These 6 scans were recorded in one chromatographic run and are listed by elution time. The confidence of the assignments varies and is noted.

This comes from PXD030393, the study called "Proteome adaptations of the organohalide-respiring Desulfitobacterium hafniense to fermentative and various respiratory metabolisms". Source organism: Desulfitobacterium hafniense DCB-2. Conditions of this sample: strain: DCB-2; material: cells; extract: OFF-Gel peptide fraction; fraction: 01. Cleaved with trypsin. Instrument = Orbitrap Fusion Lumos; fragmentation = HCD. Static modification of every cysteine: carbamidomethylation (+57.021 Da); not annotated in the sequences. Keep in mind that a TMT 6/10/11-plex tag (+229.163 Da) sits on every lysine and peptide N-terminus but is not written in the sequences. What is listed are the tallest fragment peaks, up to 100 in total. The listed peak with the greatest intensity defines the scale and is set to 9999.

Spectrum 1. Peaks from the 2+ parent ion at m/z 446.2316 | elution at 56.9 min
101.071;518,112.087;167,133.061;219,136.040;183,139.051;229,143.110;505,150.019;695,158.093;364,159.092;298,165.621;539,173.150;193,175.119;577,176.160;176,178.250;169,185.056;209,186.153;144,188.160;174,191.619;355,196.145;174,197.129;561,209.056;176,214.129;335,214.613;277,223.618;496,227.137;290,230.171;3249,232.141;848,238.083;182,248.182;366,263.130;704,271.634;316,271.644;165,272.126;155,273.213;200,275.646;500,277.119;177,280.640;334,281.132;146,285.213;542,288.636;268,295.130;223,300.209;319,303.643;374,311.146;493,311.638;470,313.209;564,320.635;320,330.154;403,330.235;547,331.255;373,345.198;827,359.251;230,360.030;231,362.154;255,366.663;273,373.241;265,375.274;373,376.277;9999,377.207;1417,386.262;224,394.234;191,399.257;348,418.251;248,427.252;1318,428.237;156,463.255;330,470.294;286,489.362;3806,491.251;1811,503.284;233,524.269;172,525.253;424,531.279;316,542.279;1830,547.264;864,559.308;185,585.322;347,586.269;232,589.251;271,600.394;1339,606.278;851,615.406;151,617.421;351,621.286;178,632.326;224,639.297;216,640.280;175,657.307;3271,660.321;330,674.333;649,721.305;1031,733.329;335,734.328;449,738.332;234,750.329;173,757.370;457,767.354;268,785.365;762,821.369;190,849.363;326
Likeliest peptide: no confident match
Observed mass: 890.449 Da

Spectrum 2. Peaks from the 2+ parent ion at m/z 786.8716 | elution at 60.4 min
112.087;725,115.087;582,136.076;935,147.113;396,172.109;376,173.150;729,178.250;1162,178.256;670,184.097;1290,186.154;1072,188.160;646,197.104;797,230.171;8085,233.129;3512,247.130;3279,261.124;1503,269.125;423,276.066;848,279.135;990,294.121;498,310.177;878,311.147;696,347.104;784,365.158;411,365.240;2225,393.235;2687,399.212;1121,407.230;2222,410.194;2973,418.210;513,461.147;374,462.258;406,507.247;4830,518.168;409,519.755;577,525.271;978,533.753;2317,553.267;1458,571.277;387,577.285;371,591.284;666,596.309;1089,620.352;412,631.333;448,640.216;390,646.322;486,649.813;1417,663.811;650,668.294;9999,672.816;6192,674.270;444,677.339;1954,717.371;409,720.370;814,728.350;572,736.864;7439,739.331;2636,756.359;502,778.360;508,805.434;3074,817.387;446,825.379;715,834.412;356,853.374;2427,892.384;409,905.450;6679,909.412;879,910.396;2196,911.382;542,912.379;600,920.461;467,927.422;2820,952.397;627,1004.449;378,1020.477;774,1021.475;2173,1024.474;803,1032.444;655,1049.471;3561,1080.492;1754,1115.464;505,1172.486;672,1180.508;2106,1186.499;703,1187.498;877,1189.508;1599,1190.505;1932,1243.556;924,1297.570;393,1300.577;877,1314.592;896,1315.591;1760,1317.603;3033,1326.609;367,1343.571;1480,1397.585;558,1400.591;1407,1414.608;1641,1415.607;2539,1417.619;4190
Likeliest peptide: no peptide assigned
Observed mass: 1571.729 Da

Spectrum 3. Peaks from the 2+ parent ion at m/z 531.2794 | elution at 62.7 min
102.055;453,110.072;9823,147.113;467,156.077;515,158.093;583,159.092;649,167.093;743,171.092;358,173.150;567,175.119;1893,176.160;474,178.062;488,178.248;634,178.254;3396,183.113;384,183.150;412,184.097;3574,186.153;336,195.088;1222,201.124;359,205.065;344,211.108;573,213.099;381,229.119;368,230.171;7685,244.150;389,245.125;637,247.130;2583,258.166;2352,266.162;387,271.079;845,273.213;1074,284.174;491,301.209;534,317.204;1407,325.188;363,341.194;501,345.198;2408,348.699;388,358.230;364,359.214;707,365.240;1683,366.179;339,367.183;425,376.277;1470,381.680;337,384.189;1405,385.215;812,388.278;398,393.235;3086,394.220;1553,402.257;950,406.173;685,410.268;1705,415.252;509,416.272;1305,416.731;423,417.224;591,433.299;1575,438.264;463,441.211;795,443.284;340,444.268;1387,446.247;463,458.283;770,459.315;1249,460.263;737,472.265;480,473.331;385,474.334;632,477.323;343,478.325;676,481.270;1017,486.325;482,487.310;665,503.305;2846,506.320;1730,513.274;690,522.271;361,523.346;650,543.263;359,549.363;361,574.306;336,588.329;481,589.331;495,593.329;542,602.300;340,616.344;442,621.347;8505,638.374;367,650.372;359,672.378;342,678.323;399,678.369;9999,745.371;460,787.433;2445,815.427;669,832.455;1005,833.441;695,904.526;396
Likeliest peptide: unknown
Observed mass: 1060.544 Da

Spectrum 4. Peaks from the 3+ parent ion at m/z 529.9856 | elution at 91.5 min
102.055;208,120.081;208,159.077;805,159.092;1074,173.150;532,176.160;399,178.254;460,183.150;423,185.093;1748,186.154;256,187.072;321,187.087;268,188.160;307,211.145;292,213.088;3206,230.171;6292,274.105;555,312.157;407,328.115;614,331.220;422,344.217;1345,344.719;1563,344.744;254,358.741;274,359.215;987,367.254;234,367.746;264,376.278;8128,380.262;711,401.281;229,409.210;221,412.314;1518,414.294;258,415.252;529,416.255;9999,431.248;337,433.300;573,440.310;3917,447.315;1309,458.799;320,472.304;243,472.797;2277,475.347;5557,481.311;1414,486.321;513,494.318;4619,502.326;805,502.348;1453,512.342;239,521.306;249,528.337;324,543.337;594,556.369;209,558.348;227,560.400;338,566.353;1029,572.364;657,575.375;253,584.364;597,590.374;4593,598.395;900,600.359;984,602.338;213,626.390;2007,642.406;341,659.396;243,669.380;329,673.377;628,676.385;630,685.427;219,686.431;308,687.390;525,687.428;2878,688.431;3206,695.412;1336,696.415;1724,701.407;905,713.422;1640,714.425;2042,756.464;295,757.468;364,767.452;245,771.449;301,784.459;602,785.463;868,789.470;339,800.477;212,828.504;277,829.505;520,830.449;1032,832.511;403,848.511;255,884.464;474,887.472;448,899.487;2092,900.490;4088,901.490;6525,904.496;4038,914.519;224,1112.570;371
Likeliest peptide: EALVEELQAK
Estimated probability: 0.90
Mods: only the fixed ones
Molecular formula: C65[13C]8H124N14[15N]2O22
Bond coverage: 8 of 9
Observed mass: 1586.935 Da
Order taken from the database: A2-L3
Fragment assignments: 102.055 is immonium E | 230.171 is whole tag | 331.220 is a1 | 359.215 is b1 | 376.278 is y1 | 447.315 is y2 | 543.337 is b3 | 558.348 is y3-NH3 | 575.375 is y3 | 642.406 is b4 | 771.449 is b5 | 800.477 is y5-NH3 | 900.490 is b6

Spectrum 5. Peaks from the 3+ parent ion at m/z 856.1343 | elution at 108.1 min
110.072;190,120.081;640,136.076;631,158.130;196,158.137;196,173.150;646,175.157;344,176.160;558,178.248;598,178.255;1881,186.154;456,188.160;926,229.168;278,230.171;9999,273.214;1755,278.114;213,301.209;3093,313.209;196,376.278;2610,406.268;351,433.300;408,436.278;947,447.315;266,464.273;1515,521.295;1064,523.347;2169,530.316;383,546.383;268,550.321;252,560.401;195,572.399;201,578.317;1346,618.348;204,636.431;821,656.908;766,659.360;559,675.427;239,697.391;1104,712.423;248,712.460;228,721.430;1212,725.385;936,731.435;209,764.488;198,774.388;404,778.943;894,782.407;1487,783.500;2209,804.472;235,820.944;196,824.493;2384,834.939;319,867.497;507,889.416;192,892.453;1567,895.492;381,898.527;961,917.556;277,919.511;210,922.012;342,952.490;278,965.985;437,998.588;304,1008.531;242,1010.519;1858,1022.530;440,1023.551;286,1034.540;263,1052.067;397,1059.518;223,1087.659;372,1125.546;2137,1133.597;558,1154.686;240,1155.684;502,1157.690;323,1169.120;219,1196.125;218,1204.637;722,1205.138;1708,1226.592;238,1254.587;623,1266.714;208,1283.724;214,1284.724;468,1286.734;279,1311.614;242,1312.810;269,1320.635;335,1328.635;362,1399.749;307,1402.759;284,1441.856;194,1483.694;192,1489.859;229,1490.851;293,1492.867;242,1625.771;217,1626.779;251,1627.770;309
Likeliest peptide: not identified
Observed mass: 2565.381 Da

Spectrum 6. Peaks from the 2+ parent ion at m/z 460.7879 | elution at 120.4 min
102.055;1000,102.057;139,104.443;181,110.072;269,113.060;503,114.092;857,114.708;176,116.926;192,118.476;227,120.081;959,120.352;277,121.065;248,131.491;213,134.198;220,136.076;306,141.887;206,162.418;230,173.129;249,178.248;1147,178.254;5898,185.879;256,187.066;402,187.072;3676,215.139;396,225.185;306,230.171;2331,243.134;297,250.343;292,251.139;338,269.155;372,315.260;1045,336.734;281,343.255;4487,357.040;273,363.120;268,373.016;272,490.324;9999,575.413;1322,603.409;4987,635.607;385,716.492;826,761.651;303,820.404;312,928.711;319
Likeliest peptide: unidentified
Observed mass: 919.561 Da